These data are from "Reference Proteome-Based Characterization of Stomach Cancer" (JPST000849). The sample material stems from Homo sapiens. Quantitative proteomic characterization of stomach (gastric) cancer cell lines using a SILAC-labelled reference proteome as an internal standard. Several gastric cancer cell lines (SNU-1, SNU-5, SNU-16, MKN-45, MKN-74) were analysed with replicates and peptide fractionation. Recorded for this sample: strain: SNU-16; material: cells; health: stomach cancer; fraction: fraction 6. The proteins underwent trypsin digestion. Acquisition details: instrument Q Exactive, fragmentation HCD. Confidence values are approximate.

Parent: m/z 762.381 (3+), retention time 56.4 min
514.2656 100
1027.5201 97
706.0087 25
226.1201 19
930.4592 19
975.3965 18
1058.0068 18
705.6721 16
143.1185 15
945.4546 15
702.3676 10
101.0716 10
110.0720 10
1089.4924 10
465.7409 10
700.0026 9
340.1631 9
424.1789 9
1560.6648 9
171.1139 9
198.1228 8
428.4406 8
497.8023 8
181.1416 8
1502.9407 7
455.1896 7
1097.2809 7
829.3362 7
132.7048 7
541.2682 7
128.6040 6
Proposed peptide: VAPQNDSFGTQLPPMHQQQR[Label:13C(6)]
Est. probability: 90%
Could also be: none
Elemental formula: C91[13C]6H151N31O31S
Theoretical neutral mass: 2284.1114 Da
Matched intensity: 78%
From protein: Isoform 2 of Far upstream element-binding protein 1 (FUBP1, Q96AE4-2)
Location: 78-97
Peaks accounted for:
ion	m/z
immonium Q	101.0716
immonium H	110.0720
a2	143.1185
b2	171.1139
y1	181.1416
internal PQ-CO	198.1228
internal PQ	226.1201
internal PQN	340.1631
internal PQND	455.1896
y7 2+	465.7409
y8 2+	514.2656
y5	702.3676
y18 3+	705.6721
y18 3+ iso1	706.0087
y7	930.4592
y16 2+	945.4546
y8	1027.5201
y18 2+	1058.0068